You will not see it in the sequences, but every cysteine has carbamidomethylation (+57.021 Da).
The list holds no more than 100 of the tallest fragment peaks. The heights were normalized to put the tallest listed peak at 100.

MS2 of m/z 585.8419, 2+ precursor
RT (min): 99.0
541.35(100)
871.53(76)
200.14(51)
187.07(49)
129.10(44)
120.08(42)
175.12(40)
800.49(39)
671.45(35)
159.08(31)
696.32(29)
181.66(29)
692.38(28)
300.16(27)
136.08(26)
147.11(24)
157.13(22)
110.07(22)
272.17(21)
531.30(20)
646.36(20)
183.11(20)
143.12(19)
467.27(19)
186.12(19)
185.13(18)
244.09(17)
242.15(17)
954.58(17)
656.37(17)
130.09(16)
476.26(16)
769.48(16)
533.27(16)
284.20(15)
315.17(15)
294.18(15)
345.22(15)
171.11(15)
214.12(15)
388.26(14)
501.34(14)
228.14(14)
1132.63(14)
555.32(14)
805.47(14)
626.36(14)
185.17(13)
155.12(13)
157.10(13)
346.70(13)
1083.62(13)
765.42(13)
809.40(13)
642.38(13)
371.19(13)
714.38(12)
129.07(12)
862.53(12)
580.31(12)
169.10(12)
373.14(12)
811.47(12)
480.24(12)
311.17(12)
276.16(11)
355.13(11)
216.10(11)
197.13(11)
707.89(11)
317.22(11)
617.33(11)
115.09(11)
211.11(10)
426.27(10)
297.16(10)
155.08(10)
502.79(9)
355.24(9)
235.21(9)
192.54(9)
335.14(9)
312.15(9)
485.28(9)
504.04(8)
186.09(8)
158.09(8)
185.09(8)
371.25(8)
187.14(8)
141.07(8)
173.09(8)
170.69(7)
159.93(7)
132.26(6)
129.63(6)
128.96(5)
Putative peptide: DAIAEGILAAVK
Certainty: 0.99
Molecular formula: C52H91N13O17
Monoisotopic mass: 1169.6656 Da
Mass error: +3.1 ppm
Bond coverage: 8 of 11
From protein: N-acetylmuramoyl-L-alanine amidase CwlM (cwlM, L7N653)
Position in protein: 359-370
Protein's organism: Mycobacterium tuberculosis
Measured neutral mass: 1169.669 Da
Fragment ions: 129.10: y1-H2O; 130.09: y1-NH3; 147.11: y1; 159.08: a2; 187.07: b2; 242.15: AAV internal; 284.20: GIL internal; 300.16: b3; 317.22: y3; 355.24: GILA internal; 371.19: b4; 388.26: y4; 501.34: y5; 671.45: y7; 765.42: b8-H2O; 800.49: y8; 871.53: y9

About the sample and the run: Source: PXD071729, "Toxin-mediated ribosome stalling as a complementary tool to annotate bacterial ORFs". Sampled organism(s): Mycobacterium tuberculosis H37Rv. Proteolysis was carried out with trypsin. Data acquired on Orbitrap Eclipse.